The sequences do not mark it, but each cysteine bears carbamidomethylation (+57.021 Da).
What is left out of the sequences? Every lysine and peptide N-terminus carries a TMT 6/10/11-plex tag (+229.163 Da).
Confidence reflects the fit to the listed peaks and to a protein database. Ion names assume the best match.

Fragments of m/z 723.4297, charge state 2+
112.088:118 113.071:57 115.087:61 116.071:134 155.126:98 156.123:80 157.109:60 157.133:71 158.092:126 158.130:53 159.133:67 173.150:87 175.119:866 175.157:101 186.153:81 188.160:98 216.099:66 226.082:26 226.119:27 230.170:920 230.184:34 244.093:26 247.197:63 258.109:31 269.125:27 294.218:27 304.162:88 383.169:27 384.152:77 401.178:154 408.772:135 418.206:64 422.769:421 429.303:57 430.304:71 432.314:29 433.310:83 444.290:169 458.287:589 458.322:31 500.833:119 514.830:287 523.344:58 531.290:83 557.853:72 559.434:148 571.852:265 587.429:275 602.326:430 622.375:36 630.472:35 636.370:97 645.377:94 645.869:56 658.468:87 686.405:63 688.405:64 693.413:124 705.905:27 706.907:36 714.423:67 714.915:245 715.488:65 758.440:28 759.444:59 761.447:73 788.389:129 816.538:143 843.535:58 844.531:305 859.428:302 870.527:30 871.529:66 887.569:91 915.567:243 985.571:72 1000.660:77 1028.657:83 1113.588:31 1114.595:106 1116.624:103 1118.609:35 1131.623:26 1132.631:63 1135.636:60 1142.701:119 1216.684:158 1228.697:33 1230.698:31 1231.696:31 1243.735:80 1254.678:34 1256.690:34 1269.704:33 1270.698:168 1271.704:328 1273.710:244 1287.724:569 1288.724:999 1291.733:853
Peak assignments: 175.119 y(1)+; 304.162 y(2)+; 418.206 y(3)+; 531.290 y(4)+; 602.326 y(5)+; 788.389 y(7)+; 859.428 y(8)+; 587.429 b(1)+; 658.468 b(2)+; 715.488 b(3)+; 844.531 b(4)+; 422.769 b(4)++; 915.567 b(5)+; 458.287 b(5)++; 1028.657 b(6)+; 514.830 b(6)++; 1142.701 b(7)+; 571.852 b(7)++; 636.370 b(8)++; 157.109 y(1)-H2O+; 158.092 y(1)-NH3+; 401.178 y(3)-NH3+; 559.434 a(1)+; 630.472 a(2)+; 816.538 a(4)+; 887.569 a(5)+; 1000.660 a(6)+; 714.423 prec-H2O++; 714.915 prec-NH3++; 258.109 int. AGE; 112.088 imm. R-NH3; 230.170 tag ion
Peptide candidates:
- KAGEALNER (firm, 99%)
PTMs: only the fixed ones | Chemical formula: C56[13C]8H110N16[15N]2O19 | Error: +3.1 ppm | Backbone bonds with an ion: 8 of 8 | Stretches of unproven order: none

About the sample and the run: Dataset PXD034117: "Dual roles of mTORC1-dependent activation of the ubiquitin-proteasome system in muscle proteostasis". The analysed material came from Mus musculus. Sample conditions: material: skeletal muscle. Digestion: trypsin. MS instrument: Q Exactive HF.